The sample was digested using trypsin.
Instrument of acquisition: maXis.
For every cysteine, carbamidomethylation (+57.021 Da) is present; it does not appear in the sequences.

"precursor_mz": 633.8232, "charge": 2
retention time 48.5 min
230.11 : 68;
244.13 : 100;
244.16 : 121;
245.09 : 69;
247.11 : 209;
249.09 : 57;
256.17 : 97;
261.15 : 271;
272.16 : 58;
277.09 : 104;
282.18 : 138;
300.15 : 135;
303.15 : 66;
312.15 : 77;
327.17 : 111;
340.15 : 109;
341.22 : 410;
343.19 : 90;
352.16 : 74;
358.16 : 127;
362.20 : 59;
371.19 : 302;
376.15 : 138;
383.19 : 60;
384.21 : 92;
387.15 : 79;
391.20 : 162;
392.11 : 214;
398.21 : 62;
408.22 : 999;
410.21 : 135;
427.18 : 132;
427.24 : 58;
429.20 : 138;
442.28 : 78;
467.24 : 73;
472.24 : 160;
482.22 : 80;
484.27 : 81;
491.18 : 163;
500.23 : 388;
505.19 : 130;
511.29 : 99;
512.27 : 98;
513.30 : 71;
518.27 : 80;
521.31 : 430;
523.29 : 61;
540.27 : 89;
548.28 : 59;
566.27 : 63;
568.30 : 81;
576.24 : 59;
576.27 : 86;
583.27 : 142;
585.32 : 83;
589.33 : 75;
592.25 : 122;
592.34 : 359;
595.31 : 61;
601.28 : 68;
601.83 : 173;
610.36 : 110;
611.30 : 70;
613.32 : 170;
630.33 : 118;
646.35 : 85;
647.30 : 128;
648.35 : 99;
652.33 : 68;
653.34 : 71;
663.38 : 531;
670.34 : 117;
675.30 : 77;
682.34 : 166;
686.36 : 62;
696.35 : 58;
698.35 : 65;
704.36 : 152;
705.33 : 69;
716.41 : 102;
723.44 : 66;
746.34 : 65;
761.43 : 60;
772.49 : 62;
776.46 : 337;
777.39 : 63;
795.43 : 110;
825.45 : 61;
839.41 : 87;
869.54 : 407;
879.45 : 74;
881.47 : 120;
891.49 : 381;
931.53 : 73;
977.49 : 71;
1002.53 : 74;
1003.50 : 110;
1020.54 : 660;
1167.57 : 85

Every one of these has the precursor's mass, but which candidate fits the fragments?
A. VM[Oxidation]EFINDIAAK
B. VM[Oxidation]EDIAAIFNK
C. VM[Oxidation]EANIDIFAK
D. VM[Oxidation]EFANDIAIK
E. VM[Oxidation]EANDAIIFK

B = VM[Oxidation]EDIAAIFNK.

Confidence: very strong, 99%
Peaks accounted for:
| m/z | ion |
|---|---|
| 244.13 | y2-NH3+ |
| 247.11 | b2+ |
| 256.17 | internal IAA |
| 261.15 | y2+ |
| 312.15 | b3-CH4SO+ |
| 376.15 | b3+ |
| 391.20 | y3-NH3+ |
| 392.11 | internal M[Oxidation]ED |
| 408.22 | y3+ |
| 427.18 | b4-CH4SO+ |
| 429.20 | internal EDIA |
| 491.18 | b4+ |
| 505.19 | internal M[Oxidation]EDI |
| 521.31 | y4+ |
| 540.27 | b5-CH4SO+ |
| 592.34 | y5+ |
| 601.83 | precursor-CH4SO++ |
| 611.30 | b6-CH4SO+ |
| 646.35 | y6-NH3+ |
| 663.38 | y6+ |
| 675.30 | b6+ |
| 682.34 | b7-CH4SO+ |
| 746.34 | b7+ |
| 776.46 | y7+ |
| 795.43 | b8-CH4SO+ |
| 891.49 | y8+ |
| 1002.53 | y9-H2O+ |
| 1003.50 | y9-NH3+ |
| 1020.54 | y9+ |
| 1167.57 | y10+ |